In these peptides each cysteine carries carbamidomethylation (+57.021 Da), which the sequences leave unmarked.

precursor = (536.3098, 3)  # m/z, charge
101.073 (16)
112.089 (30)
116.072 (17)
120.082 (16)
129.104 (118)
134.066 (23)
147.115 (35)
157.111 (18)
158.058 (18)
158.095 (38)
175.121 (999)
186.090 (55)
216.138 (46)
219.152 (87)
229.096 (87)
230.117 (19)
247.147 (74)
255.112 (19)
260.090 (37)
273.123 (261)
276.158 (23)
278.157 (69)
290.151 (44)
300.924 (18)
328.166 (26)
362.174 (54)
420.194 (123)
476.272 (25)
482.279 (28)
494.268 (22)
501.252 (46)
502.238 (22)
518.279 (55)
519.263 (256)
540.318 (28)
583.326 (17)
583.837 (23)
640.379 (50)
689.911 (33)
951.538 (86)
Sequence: (carb)-GQVLSKPGTITPHTK [long shot]
Precursor neutral mass: 1605.908 Da
Fragment annotation:
- 147.12: y1
- 482.28: y4
- 583.33: y5
- 951.54: y9
- 476.27: y9²⁺
- 540.32: y10²⁺
- 583.84: y11²⁺
- 640.38: y12²⁺
- 689.91: y13²⁺
- 229.10: b2
- 328.17: b3
- 129.10: y1-H2O
- 116.07: y2-NH3²⁺
- 101.07: immonium Q

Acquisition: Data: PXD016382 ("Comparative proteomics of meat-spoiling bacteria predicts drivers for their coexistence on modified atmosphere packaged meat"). Sample conditions: material: bacterial cells; medium: meat simulation medium; time: exponential growth phase. Protein digestion was performed with trypsin. The peptide ions were fragmented by HCD; the mass spectrometer was Q Exactive HF-X.